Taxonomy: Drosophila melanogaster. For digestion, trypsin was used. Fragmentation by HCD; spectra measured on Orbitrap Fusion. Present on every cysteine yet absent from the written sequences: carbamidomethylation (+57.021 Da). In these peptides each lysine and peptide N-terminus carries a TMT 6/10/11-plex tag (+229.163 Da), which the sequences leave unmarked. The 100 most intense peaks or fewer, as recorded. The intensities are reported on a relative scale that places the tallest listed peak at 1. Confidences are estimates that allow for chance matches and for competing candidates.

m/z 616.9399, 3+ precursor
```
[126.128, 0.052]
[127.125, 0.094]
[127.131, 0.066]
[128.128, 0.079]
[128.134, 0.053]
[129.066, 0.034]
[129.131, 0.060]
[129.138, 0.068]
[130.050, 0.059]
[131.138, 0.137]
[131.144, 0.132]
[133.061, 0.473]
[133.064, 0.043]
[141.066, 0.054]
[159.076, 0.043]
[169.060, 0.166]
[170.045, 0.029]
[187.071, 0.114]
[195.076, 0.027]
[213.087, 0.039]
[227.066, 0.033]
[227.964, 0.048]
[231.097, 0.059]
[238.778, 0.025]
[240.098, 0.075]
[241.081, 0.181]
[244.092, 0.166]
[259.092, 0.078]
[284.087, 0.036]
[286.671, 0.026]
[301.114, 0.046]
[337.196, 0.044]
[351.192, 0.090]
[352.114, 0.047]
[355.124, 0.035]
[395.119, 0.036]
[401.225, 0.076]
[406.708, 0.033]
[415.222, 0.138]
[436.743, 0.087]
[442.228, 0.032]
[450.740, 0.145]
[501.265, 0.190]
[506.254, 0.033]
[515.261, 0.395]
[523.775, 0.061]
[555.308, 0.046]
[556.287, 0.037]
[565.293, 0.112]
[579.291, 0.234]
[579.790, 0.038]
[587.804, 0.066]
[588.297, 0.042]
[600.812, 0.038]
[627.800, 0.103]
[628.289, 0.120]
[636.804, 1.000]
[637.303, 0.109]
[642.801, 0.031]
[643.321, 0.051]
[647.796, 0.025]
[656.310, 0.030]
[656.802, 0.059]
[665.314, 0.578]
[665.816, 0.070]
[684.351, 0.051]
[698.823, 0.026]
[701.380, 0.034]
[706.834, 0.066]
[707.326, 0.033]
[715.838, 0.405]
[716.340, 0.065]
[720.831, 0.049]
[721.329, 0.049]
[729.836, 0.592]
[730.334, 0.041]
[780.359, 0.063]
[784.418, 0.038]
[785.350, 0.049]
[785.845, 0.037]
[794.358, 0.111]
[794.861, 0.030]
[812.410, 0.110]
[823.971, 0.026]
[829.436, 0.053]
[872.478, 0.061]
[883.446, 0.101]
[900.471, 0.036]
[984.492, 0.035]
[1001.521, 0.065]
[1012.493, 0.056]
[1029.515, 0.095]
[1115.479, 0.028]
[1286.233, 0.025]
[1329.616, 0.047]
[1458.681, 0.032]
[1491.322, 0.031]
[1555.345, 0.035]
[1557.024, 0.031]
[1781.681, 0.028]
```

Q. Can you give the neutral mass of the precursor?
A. The value is 1847.798 Da, the product of (m/z − 1.00728) and 3.

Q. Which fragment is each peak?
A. y2 = 133.06, b3²⁺ = 286.67, b4 = 701.38, b4²⁺ = 351.19, b5 = 829.44, b5²⁺ = 415.22, b6 = 900.47, b6²⁺ = 450.74, b7 = 1029.52, b7²⁺ = 515.26, b8²⁺ = 579.29, b9²⁺ = 636.80, b10 = 1329.62, b10²⁺ = 665.31, b11²⁺ = 729.84, b12²⁺ = 794.36, y3-H2O = 244.09, b3-NH3 = 555.31, b4-NH3 = 684.35, b5-NH3 = 812.41, b5-NH3²⁺ = 406.71, b6-NH3 = 883.45, b6-NH3²⁺ = 442.23, b7-NH3 = 1012.49, b7-H2O²⁺ = 506.25, b9-H2O²⁺ = 627.80, b9-NH3²⁺ = 628.29, b10-H2O²⁺ = 656.31, b10-NH3²⁺ = 656.80, b11-H2O²⁺ = 720.83, b12-H2O²⁺ = 785.35, a6 = 872.48, a7 = 1001.52, int. GE-CO = 159.08, int. GE-H2O = 169.06, int. GE = 187.07, int. EE-CO = 231.10, int. EE-H2O = 241.08, int. EE = 259.09, int. QDG = 301.11, reporter ion = 126.13, reporter ion = 127.13, reporter ion = 127.13, reporter ion = 128.13, reporter ion = 128.13, reporter ion = 129.13, reporter ion = 129.14, reporter ion = 131.14, reporter ion = 131.14, b8²⁺ iso1 = 579.79, b9²⁺ iso1 = 637.30, b10²⁺ iso1 = 665.82, b11-H2O²⁺ iso1 = 721.33, b11²⁺ iso1 = 730.33, b12-H2O²⁺ iso1 = 785.85, b12²⁺ iso1 = 794.86

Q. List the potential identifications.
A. GREEQAEQDGEEEGG 99%

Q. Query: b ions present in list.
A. b3, b4, b5, b6, b7, b8, b9, b10, b11 and b12.

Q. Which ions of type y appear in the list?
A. y2.